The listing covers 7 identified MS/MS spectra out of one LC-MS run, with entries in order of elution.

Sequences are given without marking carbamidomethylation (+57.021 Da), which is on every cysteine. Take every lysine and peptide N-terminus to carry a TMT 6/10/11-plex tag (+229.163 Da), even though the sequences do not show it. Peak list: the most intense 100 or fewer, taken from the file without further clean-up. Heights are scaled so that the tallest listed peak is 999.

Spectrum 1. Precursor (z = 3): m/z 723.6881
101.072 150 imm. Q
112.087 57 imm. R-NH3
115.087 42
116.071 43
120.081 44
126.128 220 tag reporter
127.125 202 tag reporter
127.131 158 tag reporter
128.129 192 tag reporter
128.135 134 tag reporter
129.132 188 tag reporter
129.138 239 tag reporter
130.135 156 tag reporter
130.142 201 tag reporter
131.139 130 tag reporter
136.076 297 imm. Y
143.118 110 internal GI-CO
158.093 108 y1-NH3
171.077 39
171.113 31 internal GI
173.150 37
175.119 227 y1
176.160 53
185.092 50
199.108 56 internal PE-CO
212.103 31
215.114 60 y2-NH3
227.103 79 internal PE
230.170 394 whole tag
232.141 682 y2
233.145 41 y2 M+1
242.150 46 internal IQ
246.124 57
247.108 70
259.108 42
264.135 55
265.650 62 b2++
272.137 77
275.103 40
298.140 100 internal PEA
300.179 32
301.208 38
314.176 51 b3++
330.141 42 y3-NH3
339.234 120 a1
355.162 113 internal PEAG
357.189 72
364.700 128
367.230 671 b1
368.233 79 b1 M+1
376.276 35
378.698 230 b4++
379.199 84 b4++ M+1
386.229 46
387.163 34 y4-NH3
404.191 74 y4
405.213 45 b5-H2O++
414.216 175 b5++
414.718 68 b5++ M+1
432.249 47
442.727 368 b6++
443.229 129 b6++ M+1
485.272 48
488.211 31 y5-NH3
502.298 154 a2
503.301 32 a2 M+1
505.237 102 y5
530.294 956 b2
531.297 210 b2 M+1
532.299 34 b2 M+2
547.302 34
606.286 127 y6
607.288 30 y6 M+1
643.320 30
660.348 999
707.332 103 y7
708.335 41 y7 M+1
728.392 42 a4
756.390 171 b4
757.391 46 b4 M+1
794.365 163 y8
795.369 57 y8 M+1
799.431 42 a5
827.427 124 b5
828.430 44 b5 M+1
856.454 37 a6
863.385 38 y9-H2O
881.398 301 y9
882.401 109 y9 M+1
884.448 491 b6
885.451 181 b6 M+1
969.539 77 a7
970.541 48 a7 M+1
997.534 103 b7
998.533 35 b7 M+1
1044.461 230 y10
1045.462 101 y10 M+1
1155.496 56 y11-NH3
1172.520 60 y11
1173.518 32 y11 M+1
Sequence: HYPEAGIQYSSTTTGDGR
Chance of being right: 0.99
Modifications: only the fixed ones
Elemental formula: C90[13C]4H142N25[15N]O33
Theoretical neutral mass: 2168.0337 Da
Cleavages seen: 16 of 17
Residues whose order the peaks leave open: G15-D16

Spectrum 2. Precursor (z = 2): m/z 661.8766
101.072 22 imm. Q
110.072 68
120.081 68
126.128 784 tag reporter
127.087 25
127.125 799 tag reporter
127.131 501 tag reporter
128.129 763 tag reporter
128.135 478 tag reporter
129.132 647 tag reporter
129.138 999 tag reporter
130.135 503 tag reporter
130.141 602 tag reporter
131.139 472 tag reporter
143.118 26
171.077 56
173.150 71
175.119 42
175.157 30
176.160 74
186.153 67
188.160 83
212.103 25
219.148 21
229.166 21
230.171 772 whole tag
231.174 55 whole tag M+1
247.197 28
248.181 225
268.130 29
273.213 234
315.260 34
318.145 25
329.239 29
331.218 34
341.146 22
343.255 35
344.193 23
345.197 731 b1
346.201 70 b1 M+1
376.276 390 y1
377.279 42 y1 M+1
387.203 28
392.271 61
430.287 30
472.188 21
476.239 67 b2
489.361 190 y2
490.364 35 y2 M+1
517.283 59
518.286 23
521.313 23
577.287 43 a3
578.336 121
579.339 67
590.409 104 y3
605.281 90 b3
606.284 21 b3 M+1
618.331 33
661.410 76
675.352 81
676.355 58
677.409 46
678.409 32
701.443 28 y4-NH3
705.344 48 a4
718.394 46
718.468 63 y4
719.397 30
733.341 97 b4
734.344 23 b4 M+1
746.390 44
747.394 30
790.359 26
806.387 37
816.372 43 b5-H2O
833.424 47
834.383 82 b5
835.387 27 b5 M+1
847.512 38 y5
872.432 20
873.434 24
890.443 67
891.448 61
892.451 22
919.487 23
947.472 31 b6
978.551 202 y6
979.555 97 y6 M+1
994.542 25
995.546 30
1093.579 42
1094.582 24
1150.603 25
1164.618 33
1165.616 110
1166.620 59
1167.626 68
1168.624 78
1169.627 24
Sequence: N[Deamidated]MEQTIK
Chance of being right: 0.99
Modifications: deamidation on N1
Elemental formula: C51[13C]8H101N11[15N]2O18S
Theoretical neutral mass: 1321.7317 Da
Cleavages seen: 6 of 6
Residues whose order the peaks leave open: none

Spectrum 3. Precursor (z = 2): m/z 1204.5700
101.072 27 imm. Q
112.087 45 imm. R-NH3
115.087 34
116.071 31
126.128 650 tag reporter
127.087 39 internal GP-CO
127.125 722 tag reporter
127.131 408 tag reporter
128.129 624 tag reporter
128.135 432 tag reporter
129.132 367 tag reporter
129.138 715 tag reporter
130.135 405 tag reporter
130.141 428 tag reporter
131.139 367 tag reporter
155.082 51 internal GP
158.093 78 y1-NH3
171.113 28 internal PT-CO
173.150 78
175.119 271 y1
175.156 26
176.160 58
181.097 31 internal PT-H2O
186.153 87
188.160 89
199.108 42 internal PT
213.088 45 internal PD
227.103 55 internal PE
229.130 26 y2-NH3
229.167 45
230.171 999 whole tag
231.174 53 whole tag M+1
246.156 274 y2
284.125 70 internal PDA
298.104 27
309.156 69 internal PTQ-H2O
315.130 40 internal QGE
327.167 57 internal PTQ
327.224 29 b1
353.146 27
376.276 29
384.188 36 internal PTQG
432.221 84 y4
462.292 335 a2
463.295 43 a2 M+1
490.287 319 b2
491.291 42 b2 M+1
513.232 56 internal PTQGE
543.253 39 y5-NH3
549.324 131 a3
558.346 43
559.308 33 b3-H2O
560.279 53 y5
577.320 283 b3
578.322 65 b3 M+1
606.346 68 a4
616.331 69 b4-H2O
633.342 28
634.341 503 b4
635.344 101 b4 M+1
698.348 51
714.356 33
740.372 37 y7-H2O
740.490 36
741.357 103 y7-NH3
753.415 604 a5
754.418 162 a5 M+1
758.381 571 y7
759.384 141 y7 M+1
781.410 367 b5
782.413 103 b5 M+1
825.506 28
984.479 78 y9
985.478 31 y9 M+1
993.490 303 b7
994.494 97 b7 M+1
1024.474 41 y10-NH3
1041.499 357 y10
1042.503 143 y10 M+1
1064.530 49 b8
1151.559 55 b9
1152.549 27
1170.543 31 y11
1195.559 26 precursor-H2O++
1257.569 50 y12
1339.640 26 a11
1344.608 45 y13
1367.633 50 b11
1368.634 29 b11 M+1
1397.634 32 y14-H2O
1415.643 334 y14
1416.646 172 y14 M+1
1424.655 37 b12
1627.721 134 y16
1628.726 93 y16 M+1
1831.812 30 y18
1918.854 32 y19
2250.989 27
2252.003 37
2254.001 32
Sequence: PYSGFPDASSEGPEPTQGEAR
Chance of being right: 0.99
Modifications: only the fixed ones
Elemental formula: C101[13C]4H155N26[15N]O38
Theoretical neutral mass: 2407.1131 Da
Cleavages seen: 16 of 20
Residues whose order the peaks leave open: P6-D7, P13-E14, P15-T16, G18-E19

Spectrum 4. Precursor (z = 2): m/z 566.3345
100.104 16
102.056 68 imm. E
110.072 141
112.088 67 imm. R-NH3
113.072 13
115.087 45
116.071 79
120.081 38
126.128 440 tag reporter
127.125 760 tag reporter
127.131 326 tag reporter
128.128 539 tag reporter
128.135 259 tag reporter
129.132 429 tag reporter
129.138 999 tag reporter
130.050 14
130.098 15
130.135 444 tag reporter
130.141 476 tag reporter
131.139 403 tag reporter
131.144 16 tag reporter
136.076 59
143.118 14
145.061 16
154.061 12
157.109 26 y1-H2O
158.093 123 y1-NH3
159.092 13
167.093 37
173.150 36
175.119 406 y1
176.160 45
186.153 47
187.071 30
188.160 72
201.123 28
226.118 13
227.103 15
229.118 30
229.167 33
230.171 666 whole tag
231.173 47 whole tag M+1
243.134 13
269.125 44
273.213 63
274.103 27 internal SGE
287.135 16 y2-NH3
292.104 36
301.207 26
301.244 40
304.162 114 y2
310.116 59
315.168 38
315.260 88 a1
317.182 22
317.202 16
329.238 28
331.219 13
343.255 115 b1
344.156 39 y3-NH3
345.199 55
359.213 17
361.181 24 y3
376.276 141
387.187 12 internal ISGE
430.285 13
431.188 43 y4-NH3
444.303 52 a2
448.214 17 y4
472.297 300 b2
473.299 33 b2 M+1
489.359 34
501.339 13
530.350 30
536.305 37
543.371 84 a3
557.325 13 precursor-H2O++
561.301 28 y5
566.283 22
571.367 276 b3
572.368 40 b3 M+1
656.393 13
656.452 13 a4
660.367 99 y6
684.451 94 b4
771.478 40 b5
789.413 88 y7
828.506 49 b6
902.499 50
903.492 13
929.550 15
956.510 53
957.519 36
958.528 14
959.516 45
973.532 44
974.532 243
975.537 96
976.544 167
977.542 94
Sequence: LEVISGER
Chance of being right: 0.90
Other contenders: LEVLSGER 0.05
Modifications: only the fixed ones
Elemental formula: C46[13C]4H87N12[15N]O16
Theoretical neutral mass: 1130.6498 Da
Cleavages seen: 7 of 7
Residues whose order the peaks leave open: none

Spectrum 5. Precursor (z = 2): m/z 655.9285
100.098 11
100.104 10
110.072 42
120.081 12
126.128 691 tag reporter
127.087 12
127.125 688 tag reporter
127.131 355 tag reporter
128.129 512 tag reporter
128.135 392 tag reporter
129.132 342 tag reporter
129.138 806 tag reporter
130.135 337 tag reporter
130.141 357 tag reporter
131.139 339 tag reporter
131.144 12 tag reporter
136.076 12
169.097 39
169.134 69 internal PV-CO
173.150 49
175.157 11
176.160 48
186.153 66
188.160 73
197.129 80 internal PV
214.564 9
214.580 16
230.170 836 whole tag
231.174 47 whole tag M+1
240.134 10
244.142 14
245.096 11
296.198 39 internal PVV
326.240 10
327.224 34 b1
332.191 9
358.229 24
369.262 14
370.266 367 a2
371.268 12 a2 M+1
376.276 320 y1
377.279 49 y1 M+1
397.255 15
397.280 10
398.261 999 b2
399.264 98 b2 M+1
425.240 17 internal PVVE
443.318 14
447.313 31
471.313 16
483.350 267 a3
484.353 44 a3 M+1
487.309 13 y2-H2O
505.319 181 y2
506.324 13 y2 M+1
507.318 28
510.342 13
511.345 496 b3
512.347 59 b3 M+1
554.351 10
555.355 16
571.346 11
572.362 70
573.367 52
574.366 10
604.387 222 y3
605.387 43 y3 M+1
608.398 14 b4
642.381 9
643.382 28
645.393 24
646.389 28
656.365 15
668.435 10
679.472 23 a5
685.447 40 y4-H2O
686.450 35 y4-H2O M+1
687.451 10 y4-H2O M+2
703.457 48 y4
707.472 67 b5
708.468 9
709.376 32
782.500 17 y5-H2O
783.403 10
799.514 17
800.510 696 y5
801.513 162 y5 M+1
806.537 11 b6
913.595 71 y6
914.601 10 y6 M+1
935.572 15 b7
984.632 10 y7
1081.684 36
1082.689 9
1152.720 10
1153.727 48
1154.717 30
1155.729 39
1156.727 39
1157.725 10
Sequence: PAIPVVEK
Chance of being right: 0.99
Modifications: only the fixed ones
Elemental formula: C56[13C]8H109N11[15N]2O15
Theoretical neutral mass: 1309.8375 Da
Cleavages seen: 7 of 7
Residues whose order the peaks leave open: none

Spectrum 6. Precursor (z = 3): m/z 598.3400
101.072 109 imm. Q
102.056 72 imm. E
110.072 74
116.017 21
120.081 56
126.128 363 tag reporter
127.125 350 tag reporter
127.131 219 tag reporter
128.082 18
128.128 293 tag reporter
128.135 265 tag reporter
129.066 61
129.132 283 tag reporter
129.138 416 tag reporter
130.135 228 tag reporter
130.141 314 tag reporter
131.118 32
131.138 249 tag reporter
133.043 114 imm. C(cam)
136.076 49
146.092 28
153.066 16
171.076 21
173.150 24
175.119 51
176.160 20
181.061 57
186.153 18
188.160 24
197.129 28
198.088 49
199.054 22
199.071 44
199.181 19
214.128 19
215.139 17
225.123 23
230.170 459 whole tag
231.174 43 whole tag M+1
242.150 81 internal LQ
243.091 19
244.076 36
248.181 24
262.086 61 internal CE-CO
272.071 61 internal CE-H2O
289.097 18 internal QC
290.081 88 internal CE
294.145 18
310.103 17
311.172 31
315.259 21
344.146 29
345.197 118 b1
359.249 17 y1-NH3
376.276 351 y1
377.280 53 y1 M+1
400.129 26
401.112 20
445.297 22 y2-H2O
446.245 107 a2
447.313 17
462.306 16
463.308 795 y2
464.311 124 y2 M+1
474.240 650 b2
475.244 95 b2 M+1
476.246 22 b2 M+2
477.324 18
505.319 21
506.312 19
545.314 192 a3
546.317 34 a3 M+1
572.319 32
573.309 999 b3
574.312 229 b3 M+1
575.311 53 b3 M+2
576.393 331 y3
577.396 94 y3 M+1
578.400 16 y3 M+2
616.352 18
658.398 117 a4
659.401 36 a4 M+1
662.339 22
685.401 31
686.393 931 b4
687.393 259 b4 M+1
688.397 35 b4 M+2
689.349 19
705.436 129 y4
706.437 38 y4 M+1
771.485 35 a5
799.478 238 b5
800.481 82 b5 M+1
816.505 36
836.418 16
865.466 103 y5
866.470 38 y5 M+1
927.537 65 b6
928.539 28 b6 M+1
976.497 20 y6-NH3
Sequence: DEVILQCEISK picked at isotope +1
Chance of being right: 0.99
Modifications: only the fixed ones
Elemental formula: C72[13C]8H136N16[15N]2O25S
Theoretical neutral mass: 1790.9854 Da
Cleavages seen: 10 of 10
Residues whose order the peaks leave open: none

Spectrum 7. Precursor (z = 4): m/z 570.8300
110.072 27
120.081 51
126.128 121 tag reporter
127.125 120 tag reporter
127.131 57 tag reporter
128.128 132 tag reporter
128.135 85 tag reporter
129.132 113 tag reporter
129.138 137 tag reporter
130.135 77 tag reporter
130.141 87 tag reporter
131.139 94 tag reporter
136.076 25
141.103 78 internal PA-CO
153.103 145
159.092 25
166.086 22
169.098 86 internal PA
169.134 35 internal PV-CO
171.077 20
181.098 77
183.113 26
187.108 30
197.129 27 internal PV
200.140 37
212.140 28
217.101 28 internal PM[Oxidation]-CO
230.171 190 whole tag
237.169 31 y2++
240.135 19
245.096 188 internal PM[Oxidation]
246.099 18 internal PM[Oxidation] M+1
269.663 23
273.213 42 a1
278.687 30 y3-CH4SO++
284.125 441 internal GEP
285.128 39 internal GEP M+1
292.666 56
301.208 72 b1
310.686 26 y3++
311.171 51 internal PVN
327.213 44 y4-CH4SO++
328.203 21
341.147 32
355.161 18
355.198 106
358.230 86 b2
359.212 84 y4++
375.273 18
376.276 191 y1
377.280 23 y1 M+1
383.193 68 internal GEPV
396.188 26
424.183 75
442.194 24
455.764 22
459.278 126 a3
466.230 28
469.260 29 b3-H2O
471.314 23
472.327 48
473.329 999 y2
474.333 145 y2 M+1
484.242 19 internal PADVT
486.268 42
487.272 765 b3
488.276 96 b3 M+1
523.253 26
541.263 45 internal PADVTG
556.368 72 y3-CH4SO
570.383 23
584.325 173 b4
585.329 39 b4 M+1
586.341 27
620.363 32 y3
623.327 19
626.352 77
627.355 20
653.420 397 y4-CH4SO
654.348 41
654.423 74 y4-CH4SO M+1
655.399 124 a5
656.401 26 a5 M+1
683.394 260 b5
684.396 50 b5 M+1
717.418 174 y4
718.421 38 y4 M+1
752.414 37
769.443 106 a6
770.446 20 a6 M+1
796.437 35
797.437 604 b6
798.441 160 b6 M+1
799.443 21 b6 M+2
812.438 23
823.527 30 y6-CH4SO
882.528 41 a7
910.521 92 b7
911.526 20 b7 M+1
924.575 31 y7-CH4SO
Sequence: AGEPVNIPADVTGLPM[Oxidation]PK
Chance of being right: 0.90
Modifications: oxidation on M16
Elemental formula: C96[13C]8H172N22[15N]2O30S
Theoretical neutral mass: 2279.2601 Da
Cleavages seen: 11 of 17
Residues whose order the peaks leave open: P8-L14

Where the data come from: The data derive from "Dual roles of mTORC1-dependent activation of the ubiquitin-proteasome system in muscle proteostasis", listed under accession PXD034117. Sample: Mus musculus. Sample details: material: skeletal muscle. Proteins were proteolysed with trypsin. The mass spectrometer was Q Exactive HF.